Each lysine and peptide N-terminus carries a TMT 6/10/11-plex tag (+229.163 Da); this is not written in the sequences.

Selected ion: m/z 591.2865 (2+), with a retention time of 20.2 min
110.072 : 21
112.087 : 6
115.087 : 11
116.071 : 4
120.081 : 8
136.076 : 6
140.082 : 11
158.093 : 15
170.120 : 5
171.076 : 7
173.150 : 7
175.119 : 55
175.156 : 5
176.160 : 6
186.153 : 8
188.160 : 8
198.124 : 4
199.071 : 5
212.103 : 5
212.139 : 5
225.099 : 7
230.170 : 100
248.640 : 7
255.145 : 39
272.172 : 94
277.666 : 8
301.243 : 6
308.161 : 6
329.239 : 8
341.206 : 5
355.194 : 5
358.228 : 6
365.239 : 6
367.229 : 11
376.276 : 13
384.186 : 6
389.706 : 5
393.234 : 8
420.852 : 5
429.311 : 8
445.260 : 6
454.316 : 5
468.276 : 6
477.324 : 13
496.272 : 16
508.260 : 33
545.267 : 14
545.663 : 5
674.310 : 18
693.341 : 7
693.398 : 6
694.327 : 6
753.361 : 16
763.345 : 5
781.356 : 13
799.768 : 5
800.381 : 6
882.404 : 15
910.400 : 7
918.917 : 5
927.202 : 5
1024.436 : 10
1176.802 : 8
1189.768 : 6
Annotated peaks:
112.087 imm. R-NH3
136.076 imm. Y
158.093 y1-NH3
175.119 y1
230.170 tag ion
255.145 y2-NH3
272.172 y2
365.239 a1
384.186 y3-NH3
393.234 b1
508.260 b2
545.267 y5
674.310 y6
694.327 b4
753.361 a5
763.345 b5-H2O
781.356 b5
882.404 a6
910.400 b6
Top hit: YDEGSEPR (99%)
PTMs: only the fixed ones
Molecular formula: C47[13C]4H77N12[15N]O19
Theoretical neutral mass: 1180.5563 Da
Bond coverage: 7 of 7
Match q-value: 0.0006
Neutral mass: 1180.558 Da
Termini: one end was not made by the enzyme

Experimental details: The sample was sourced from Lathyrus oleraceus subsp. oleraceus. The proteins underwent trypsin digestion. The measurements used Q Exactive as the mass spectrometer and HCD for fragmentation.